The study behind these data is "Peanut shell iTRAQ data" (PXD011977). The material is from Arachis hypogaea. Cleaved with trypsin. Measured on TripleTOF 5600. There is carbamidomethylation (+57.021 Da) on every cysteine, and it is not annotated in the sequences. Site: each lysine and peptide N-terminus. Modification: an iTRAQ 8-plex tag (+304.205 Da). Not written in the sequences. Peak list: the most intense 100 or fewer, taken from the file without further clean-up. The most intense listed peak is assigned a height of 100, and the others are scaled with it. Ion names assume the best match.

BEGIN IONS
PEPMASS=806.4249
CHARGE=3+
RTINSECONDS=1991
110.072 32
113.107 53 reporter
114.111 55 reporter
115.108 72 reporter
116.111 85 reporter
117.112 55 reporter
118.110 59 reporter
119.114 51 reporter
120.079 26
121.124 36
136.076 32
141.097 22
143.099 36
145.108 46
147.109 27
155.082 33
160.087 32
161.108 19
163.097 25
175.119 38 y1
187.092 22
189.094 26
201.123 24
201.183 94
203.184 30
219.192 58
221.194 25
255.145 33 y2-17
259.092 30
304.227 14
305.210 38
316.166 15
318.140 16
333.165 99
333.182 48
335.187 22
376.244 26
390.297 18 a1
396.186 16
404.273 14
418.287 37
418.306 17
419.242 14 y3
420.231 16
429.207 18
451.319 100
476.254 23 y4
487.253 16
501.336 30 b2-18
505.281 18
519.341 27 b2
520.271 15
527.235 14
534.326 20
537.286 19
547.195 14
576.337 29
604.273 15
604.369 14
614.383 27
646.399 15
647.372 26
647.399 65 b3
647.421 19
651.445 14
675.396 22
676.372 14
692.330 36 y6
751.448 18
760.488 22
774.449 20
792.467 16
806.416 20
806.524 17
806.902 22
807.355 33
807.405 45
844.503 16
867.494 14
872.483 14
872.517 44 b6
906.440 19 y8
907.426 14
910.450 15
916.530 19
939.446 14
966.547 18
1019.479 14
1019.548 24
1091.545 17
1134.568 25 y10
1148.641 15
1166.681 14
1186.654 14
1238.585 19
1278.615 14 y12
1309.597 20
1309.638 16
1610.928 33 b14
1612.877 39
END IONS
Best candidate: LTQPGAPGLSGN(+0.98)LVDSEGFPR (confidence 75%) or LTQPGAPGLSGNLVDSEGFPR isolated at M+1 (confidence 15%)
From protein: Nas2 N-terminal domain-containing protein (Ahy_B03g064874, A0A445A0G2)
Precursor neutral mass: 2416.253 Da